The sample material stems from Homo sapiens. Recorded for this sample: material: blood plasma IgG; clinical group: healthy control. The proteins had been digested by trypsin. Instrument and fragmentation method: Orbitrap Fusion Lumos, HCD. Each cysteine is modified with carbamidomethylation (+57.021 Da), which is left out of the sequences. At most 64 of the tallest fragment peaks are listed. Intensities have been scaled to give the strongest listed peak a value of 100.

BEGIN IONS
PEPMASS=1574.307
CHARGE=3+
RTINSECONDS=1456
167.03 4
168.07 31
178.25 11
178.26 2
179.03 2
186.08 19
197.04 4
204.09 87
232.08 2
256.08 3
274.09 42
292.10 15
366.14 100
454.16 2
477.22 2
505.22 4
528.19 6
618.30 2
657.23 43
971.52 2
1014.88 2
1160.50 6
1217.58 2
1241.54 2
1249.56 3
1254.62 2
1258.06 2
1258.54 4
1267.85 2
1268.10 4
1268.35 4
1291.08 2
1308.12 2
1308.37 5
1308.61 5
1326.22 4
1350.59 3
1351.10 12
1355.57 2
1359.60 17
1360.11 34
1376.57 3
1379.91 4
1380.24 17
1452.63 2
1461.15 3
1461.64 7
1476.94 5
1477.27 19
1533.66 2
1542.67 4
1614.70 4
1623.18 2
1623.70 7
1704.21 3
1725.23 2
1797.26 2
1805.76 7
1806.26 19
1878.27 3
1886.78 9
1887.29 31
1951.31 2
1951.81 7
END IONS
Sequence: none found